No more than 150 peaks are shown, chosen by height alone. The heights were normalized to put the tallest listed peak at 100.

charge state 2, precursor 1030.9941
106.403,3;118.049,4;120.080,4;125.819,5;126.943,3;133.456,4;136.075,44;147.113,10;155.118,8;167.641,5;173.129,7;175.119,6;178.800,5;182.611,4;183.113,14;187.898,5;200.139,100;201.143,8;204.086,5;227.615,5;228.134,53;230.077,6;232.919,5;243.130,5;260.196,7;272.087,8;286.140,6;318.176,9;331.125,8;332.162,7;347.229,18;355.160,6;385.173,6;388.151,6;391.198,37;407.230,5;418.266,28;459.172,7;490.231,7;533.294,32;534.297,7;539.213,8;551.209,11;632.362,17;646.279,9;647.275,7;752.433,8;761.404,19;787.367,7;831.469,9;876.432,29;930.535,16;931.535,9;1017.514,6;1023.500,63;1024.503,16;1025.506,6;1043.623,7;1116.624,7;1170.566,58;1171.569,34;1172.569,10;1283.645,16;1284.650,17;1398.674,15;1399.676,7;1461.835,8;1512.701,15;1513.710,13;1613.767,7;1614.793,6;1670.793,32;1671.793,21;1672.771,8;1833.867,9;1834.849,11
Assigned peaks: 147.113 is y1, 260.196 is y2, 347.229 is y3, 418.266 is y4, 533.294 is y5, 632.362 is y6, 761.404 is y7, 876.432 is y8, 1023.500 is y9, 1170.566 is y10, 1283.645 is y11, 1398.674 is y12, 1613.767 is y14, 1670.793 is y15, 1833.867 is y16, 228.134 is b2, 391.198 is b3, 646.279 is b6-NH3, 200.139 is a2, 230.077 is int(ND), 286.140 is int(VDA), 331.125 is int(TND), 459.172 is int(DEVD), 490.231 is int(NDLF), 539.213 is int(FFDE), 120.080 is imm F, 136.075 is imm Y, 201.143 is a2 M+1, 534.297 is y5 M+1, 1024.503 is y9 M+1, 1025.506 is y9 M+2, 1171.569 is y10 M+1, 1172.569 is y10 M+2, 1284.650 is y11 M+1, 1399.676 is y12 M+1, 1671.793 is y15 M+1
Best candidate: NLYGTNDLFFDEVDASIK, probability 99%
Elemental formula: C93H137N21O32
Explained intensity: 73%
Backbone bonds with an ion: 15 of 17
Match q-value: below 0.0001
Order not fixed by the main ion series: N1-L2, T5-N6

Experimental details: Material from Prevotella intermedia ATCC 25611 = DSM 20706 was analysed. Sample details: strain: ATCC 25611. For digestion, trypsin was used. Acquired on Orbitrap Fusion Lumos.